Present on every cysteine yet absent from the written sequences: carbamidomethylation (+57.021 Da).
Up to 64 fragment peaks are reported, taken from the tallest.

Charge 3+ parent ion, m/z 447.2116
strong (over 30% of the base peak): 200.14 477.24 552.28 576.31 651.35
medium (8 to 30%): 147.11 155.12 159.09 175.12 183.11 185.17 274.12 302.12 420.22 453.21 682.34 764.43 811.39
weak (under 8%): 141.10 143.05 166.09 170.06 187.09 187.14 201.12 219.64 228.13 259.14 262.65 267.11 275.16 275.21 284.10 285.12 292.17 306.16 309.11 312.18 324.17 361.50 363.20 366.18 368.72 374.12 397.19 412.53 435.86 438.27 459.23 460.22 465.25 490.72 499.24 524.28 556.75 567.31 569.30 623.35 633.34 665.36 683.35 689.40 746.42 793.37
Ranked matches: {"NIDWEDEYKK": "confident"}
Modifications: none; Calculated mass: 1338.6092 Da; Precursor mass error: +2.8 ppm; Share of listed intensity explained: 24%; Bonds covered: 8 of 9; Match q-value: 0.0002; Neutral mass: 1338.613 Da; Stretches of unproven order: N1-I2
Identified fragments: 147.11 is y1; 159.09 is Imm-W; 200.14 is a2; 219.64 is y3^2; 228.13 is b2; 275.16 is y4-H2O^2; 275.21 is y2; 374.12 is int EDE; 397.19 is y6-H2O^2; 438.27 is y3; 490.72 is y7-NH3^2; 499.24 is y7^2; 556.75 is y8^2; 567.31 is y4; 682.34 is y5; 793.37 is y6-H2O; 811.39 is y6
Probable second peptide in the scan: SVHEVVLVGGSTR [z=3] - 175.12 is y1; 324.17 is b3; 363.20 is y3; 420.22 is y4; 453.21 is b4; 477.24 is y5; 552.28 is b5; 576.31 is y6; 651.35 is b6; 689.40 is y7; 764.43 is b7

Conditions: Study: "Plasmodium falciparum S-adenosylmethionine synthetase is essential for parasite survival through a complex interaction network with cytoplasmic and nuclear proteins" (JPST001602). The sample: organism: Plasmodium falciparum; strain: NF54; extract: streptavidin pull-down of biotinylated proteins; method: nanoLC-MS/MS Orbitrap Exploris 480 DDA positive mode. Proteolysis was carried out with trypsin. The fragments were produced by HCD.